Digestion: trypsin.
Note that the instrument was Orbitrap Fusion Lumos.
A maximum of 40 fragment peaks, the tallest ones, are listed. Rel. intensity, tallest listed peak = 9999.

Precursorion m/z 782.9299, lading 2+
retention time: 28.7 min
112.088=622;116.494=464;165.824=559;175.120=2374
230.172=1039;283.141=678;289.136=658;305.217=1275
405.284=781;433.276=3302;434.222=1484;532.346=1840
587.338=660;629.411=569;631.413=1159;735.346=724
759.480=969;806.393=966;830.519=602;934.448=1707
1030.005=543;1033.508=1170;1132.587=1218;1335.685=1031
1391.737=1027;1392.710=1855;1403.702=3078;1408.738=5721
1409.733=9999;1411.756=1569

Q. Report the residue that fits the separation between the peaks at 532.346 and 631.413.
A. The gap comes to 99.067. The residue that fits is valine (V), residue mass 99.068.

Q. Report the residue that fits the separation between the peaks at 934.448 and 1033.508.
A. The gap amounts to 99.060; the matching residue is valine (V) at residue mass 99.068.

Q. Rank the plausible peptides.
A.
  (tmtpro)-QVVQATAEQMR - firm

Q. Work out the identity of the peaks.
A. 112.088 [imm. R-NH3], 175.120 [y1], 289.136 [y2-NH3], 305.217 [intact tag], 405.284 [a1], 433.276 [b1], 434.222 [y3], 532.346 [b2], 631.413 [b3], 735.346 [y6], 759.480 [b4], 806.393 [y7], 830.519 [b5], 934.448 [y8], 1033.508 [y9], 1132.587 [y10]

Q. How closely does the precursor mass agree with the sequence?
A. Expected m/z 782.9255; deviation +5.7 ppm.